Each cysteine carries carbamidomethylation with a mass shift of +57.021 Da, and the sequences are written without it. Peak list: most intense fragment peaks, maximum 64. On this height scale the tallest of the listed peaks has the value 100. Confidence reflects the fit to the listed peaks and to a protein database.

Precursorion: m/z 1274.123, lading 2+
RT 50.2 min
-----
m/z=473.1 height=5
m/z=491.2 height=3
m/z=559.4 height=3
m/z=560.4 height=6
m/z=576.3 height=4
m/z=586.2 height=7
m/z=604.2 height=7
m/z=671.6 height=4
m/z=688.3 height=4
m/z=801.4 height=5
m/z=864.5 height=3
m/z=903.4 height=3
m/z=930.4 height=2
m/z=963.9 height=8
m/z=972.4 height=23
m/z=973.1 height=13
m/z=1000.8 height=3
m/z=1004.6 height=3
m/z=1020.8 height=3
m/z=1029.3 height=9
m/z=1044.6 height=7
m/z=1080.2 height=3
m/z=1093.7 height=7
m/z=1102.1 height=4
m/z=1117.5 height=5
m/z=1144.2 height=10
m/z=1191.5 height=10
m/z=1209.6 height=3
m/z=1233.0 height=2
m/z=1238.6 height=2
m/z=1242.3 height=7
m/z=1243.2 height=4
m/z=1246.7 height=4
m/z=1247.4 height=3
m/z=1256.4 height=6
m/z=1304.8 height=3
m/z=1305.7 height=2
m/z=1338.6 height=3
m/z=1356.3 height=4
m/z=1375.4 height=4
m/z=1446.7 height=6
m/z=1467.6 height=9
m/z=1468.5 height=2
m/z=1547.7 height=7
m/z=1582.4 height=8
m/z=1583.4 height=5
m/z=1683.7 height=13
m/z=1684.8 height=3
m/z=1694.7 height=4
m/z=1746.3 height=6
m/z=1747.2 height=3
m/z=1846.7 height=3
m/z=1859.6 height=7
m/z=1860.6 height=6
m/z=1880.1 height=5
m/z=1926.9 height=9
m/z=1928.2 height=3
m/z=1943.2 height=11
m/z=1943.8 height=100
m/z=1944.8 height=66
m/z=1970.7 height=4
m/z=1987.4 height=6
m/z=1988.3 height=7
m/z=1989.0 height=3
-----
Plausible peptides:
1. LFTEIPYTDYLM[Oxidation]NEIQGELNK, probability 0.99
Modified residues: oxidation on M12 | Share of listed intensity explained: 66% | Cleavages seen: 13 of 20 | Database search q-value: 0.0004 | Neutral mass: 2546.231 Da
Assignments:
y16 1943.8
y16 13C 1944.8
y16++ 972.4
y14 1683.7
y10 1191.5
y19++ 1144.2
y16-NH3 1926.9
y12 1467.6
y17++ 1029.3
b5-H2O 586.2
y9 1044.6
b15 1859.6
b5 604.2
y18++ 1093.7
b15 13C 1860.6
y5 560.4
y7 801.4
b4-H2O 473.1
y6 688.3
b16-NH3 1970.7
a5 576.3
y14 13C 1684.8
y15 1846.7
b7 864.5
b4 491.2
b11-H2O 1338.6
y12 13C 1468.5
y8 930.4

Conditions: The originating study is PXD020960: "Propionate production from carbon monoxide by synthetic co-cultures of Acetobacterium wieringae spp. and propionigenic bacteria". Species listed for the study: Acetobacterium wieringae and Anaerotignum neopropionicum DSM 3847. The sample: strain: Acetobacterium wieringae strain JM + Anaerotignum neopropionicum DSM 3847; material: cell pellet; treatment: carbon monoxide with 20 mM acetate; medium: basal medium with 1 mM formate, 0.1 g/L yeast extract, 20 mM acetate, CO/N2/CO2 (50:30:20) headspace; time: day 15; extract: SDS lysate, in-gel trypsin digest; fraction: gel slice 1. Digestion protease: trypsin. Instrument = LTQ Orbitrap; fragmentation = CID. Fragment masses are of low resolution, good to about 0.5 m/z.